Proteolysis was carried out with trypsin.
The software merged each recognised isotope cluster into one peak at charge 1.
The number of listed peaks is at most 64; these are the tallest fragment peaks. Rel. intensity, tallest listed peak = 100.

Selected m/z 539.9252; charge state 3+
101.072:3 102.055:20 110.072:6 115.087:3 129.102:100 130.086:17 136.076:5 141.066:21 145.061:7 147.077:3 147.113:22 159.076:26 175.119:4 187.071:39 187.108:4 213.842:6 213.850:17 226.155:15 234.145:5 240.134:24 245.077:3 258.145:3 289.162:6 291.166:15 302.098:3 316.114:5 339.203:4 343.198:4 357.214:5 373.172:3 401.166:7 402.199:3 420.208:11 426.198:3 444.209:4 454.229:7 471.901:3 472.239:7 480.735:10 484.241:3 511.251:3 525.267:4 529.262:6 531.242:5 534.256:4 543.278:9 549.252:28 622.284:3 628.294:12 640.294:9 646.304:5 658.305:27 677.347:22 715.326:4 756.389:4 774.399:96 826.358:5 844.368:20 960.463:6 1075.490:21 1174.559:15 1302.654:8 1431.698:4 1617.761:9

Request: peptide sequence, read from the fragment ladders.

The 3+ precursor at m/z 539.9252 corresponds to a neutral mass of 1616.754 Da.

We read the y series from the C-terminus, starting from water plus a proton (19.018):
y1 147.113: +128.095 = K
y2 234.145: +87.032 = S
y3 291.166: +57.021 = G
y4 420.208: +129.042 = E
y5 549.252: +129.044 = E
y6 677.347: +128.095 = K
y7 774.399: +97.052 = P
y(n) 960.463: +186.064 = a gap that fits W, or A + D, or E + G (order open)
y(n) 1075.490: +115.027 = D
y(n) 1174.559: +99.069 = V
y(n) 1302.654: +128.095 = K
y(n) 1431.698: +129.044 = E
MH+ - last y ion: 186.06 = a gap that fits W, or A + D, or E + G (order open)

The b series is read from the N-terminus and starts from a proton (1.007):
b(n) 187.071: +186.064 = a gap that fits W, or A + D, or E + G (order open)
b(n) 316.114: +129.043 = E
b(n) 444.209: +128.095 = K
b(n) 543.278: +99.069 = V
b(n) 658.305: +115.027 = D
b(n) 715.326: +57.021 = G
b(n) 844.368: +129.042 = E

Putting the steps together: [gap 186.064]EKVDGEPKEEGSK. This is not a full sequence.

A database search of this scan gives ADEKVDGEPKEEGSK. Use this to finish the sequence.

AD weighs 186.064, for the gap of 186.064.
The peptide's calculated mass is 1616.753 Da.

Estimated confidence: 99%
Matched peaks:
- imm. E, 102.055
- y(1)-H2O, 129.102
- y(1)-NH3, 130.086
- internal-GS, 145.061
- y(1), 147.113
- a(2), 159.076
- b(2), 187.071
- internal-PK, 226.155
- y(2), 234.145
- internal-EK-H2O, 240.134
- internal-DE, 245.077
- internal-EK, 258.145
- y(3), 291.166
- internal-DGE, 302.098
- b(3), 316.114
- internal-EKV-H2O, 339.203
- internal-KVD, 343.198
- internal-EKV, 357.214
- internal-DEK, 373.172
- internal-VDGE, 401.166
- y(4)-H2O, 402.199
- y(4), 420.208
- b(4)-H2O, 426.198
- b(4), 444.209
- internal-DEKV, 472.239
- y(9) 2+, 480.735
- internal-EPKE, 484.241
- b(5)-H2O, 525.267
- y(5)-H2O, 531.242
- b(5), 543.278
- y(5), 549.252
- internal-PKEEGS, 628.294
- b(6)-H2O, 640.294
- b(6), 658.305
- y(6), 677.347
- b(7), 715.326
- y(7)-H2O, 756.389
- y(7), 774.399
- b(8)-H2O, 826.358
- b(8), 844.368
- y(9), 960.463
- y(10), 1075.490
- y(11), 1174.559
- y(12), 1302.654
- y(13), 1431.698
- precursor, 1617.761